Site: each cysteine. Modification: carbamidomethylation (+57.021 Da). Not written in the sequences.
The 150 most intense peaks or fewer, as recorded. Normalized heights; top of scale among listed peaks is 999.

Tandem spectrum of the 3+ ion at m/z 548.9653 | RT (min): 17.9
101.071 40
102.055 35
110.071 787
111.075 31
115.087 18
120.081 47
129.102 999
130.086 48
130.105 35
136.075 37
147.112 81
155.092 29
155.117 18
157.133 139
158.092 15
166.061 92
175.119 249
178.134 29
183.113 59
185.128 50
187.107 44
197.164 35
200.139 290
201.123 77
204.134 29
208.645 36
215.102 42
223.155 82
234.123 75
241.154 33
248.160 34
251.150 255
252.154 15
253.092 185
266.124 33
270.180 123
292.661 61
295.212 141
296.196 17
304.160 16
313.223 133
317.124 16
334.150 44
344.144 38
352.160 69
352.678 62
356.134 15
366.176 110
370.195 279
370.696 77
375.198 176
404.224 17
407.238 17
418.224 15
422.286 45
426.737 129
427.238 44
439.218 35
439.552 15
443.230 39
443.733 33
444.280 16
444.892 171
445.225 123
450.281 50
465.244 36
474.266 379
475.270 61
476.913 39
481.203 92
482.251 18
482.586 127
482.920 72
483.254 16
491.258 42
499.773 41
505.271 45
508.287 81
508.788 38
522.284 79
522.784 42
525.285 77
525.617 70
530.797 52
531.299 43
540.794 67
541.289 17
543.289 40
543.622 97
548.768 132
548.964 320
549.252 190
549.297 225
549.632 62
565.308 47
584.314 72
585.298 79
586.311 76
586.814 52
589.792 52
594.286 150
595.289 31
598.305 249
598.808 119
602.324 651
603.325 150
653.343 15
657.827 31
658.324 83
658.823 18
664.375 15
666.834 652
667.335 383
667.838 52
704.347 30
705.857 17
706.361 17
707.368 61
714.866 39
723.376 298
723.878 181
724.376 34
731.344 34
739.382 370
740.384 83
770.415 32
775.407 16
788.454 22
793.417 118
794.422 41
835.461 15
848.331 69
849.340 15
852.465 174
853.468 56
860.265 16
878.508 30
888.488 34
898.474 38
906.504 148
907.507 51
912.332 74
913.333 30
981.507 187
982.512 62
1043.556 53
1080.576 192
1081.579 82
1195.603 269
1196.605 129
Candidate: AKLHDVELHQVAER [high, 99%]
Modifications: none
Precursor error: -0.2 ppm
Cleavages seen: 13 of 13
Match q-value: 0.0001
Protein: Guanine nucleotide-binding protein subunit beta-5 (GNB5, O14775)
Species: Homo sapiens
Residues whose order the peaks leave open: none
Fragment assignments:
* 175.119 = y1
* 304.160 = y2
* 375.198 = y3
* 474.266 = y4
* 602.324 = y5
* 739.382 = y6
* 370.195 = y6++
* 852.465 = y7
* 426.737 = y7++
* 981.507 = y8
* 491.258 = y8++
* 1080.576 = y9
* 540.794 = y9++
* 1195.603 = y10
* 598.305 = y10++
* 666.834 = y11++
* 444.892 = y11+++
* 723.376 = y12++
* 482.586 = y12+++
* 525.285 = y13+++
* 200.139 = b2
* 313.223 = b3
* 450.281 = b4
* 565.308 = b5
* 664.375 = b6
* 793.417 = b7
* 906.504 = b8
* 1043.556 = b9
* 522.284 = b9++
* 586.311 = b10++
* 158.092 = y1-NH3
* 584.314 = y5-H2O
* 585.298 = y5-NH3
* 292.661 = y5-H2O++
* 418.224 = y7-NH3++
* 482.251 = y8-H2O++
* 589.792 = y10-NH3++
* 657.827 = y11-H2O++
* 658.324 = y11-NH3++
* 714.866 = y12-NH3++
* 183.113 = b2-NH3
* 295.212 = b3-H2O
* 296.196 = b3-NH3
* 775.407 = b7-H2O
* 888.488 = b8-H2O
* 422.286 = a4
* 878.508 = a8
* 543.289 = parent-NH3+++
* 548.964 = parent+++
* 187.107 = int. DV-CO
* 215.102 = int. DV
* 223.155 = int. LH-CO
* 251.150 = int. LH
* 253.092 = int. HD
* 266.124 = int. HQ
* 344.144 = int. DVE
* 352.160 = int. HDV
* 366.176 = int. LHD
* 465.244 = int. LHDV
* 481.203 = int. HDVE
* 101.071 = immonium Q
* 102.055 = immonium E
* 110.071 = immonium H
* 111.075 = immonium H M+1
* 252.154 = int. LH M+1
* 370.696 = y6++ M+1
* 427.238 = y7++ M+1
* 445.225 = y11+++ M+1
* 475.270 = y4 M+1
* 482.920 = y12+++ M+1
* 483.254 = y12+++ M+2
* 522.784 = b9++ M+1
* 525.617 = y13+++ M+1
* 549.297 = parent+++ M+1
* 549.632 = parent+++ M+2
* 586.814 = b10++ M+1
* 598.808 = y10++ M+1
* 603.325 = y5 M+1
* 658.823 = y11-NH3++ M+1
* 667.335 = y11++ M+1
* 667.838 = y11++ M+2
* 723.878 = y12++ M+1
* 724.376 = y12++ M+2
* 740.384 = y6 M+1
* 794.422 = b7 M+1
* 853.468 = y7 M+1
* 907.507 = b8 M+1
* 982.512 = y8 M+1
* 1081.579 = y9 M+1
* 1196.605 = y10 M+1

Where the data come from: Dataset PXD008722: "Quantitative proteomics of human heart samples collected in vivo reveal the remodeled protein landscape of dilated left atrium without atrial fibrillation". The sample originates from Homo sapiens. Conditions of this sample: material: right atrium biopsy; clinical group: mitral valve regurgitation; fraction: 3. enzyme=trypsin. Fragment spectra were generated by HCD and measured on Q Exactive.